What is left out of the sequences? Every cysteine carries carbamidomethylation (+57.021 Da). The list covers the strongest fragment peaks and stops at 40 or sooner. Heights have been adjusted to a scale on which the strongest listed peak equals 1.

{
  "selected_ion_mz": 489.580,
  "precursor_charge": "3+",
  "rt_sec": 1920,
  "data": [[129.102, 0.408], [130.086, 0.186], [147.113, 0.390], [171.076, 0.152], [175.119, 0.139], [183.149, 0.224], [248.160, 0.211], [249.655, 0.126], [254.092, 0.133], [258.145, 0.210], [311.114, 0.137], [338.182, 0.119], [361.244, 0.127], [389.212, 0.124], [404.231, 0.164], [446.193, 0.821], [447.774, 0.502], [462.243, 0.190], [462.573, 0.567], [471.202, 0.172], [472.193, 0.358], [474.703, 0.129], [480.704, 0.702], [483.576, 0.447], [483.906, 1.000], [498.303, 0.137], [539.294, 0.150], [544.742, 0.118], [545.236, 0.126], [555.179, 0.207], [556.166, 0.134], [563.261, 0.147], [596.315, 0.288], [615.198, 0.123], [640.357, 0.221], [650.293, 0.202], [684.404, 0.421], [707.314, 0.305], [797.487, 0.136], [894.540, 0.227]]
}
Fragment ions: 129.102 y(1)-18, 130.086 y(1)-17, 147.113 y(1), 248.160 y(2), 249.655 y(4)^2+, 361.244 y(3), 447.774 y(8)^2+, 483.576 precursor-18^3+, 483.906 precursor-17^3+, 498.303 y(4), 544.742 b(9)-18^2+, 545.236 b(9)-17^2+, 555.179 b(4)-18, 556.166 b(4)-17, 684.404 y(6), 797.487 y(7), 894.540 y(8)
Peptide call: QCM(+15.99)HPLSVHLTK
Confidence: 0.99
Theoretical neutral mass: 1465.7170 Da; Backbone bonds with an ion: 7 of 11; Source protein: Latent-transforming growth factor beta-binding protein 1 (LTBP1, Q14766); Location: 688-699; Taxon: Homo sapiens; Measured neutral mass: 1465.718 Da; Residues whose order the peaks leave open: Q1-H4, S7-V8

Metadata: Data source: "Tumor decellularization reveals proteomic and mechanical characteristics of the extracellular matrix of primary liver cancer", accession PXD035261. Sample species: Homo sapiens. The proteins were cleaved with trypsin. Instrument used: Orbitrap Fusion Lumos. Fragmentation used: HCD.